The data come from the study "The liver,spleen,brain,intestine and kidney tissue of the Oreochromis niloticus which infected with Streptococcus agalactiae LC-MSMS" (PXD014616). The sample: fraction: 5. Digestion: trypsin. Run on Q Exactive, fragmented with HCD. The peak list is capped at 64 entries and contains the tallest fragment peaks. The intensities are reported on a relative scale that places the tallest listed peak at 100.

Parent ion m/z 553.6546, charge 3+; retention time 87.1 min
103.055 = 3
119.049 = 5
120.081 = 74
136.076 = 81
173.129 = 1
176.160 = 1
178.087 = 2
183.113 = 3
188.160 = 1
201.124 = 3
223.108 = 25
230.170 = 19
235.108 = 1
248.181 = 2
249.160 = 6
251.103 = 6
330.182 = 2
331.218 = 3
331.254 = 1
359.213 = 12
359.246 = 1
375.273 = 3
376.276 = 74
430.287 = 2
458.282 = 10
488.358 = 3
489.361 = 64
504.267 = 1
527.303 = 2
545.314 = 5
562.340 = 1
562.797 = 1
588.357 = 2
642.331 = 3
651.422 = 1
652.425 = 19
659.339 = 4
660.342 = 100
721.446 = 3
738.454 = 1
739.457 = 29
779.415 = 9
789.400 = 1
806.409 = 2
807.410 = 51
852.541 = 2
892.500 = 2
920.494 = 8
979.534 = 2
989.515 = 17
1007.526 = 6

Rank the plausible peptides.
1. [+229.1629]-EVSDFLSYLK[+229.1629], confident

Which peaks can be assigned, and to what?
120.08  F immonium
136.08  Y immonium
173.13  internal LS-CO
183.11  internal LS-H2O
201.12  internal LS
223.11  internal SY-CO
230.17  cleaved tag
251.10  internal SY
331.22  a_1+
359.21  b_1+
359.25  y_1-NH3+
376.28  y_1+
430.29  a_2+
458.28  b_2+
489.36  y_2+
527.30  b_3-H2O+
545.31  b_3+
642.33  b_4-H2O+
652.43  y_3+
660.34  b_4+
721.45  y_4-H2O+
739.46  y_4+
779.42  a_5+
789.40  b_5-H2O+
807.41  b_5+
852.54  y_5+
892.50  a_6+
920.49  b_6+
979.53  a_7+
989.52  b_7-H2O+
1007.53  b_7+

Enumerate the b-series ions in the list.
b1, b2, b3, b4, b5, b6 and b7.

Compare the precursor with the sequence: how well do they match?
The error is +5.2 ppm relative to the theoretical m/z of 553.6517.

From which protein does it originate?
Protein disulfide-isomerase (PDIA3, A0A669EG24), residues 470 to 479.